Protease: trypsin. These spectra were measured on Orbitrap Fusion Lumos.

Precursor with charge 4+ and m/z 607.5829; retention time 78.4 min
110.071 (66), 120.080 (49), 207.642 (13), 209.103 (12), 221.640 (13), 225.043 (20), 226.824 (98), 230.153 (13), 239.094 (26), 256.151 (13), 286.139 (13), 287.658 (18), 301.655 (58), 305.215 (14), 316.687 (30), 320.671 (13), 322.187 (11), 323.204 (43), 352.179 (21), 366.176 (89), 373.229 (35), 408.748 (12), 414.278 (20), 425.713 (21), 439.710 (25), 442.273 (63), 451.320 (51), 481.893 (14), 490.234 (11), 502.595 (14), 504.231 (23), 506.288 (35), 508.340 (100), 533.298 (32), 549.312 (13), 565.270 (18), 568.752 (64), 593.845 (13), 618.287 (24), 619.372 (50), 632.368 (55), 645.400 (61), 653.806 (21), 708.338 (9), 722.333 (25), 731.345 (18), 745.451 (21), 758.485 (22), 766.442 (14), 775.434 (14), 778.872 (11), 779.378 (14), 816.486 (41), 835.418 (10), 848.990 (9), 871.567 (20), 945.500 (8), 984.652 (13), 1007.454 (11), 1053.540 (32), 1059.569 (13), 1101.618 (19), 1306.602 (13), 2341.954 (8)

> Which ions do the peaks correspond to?
110.071: imm(H) | 120.080: imm(F) | 209.103: internal AH | 221.640: b1(2+) | 301.655: b2(2+) | 305.215: cleaved tag | 322.187: internal AHL | 323.204: y3(2+) | 366.176: b3(2+) | 414.278: a1 | 439.710: b4(2+) | 442.273: b1 | 451.320: y1 | 481.893: b9(3+) | 504.231: b5(2+) | 508.340: y2 | 568.752: b6(2+) | 618.287: b7(2+) | 645.400: y3 | 653.806: b8(2+) | 722.333: b9(2+) | 731.345: b3 | 758.485: y4 | 766.442: y11-18(2+) | 778.872: b10(2+) | 779.378: b10(2+) isotope | 835.418: b11(2+) | 848.990: y12(2+) | 871.567: y5 | 984.652: y6 | 1007.454: b5 | 1306.602: b8

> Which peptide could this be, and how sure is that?
1. [+304.2071]-HC[+57.0215]EFEEVAHLLIHGK[+304.2071] | high

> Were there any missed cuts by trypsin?
No, none.

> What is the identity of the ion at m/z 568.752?
At m/z 568.752: b6(2+), corresponding to the first 6 residues (HCEFEE), charge 2+.

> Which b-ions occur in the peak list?
b1, b2, b3, b4, b5, b6, b7, b8, b9, b10 and b11.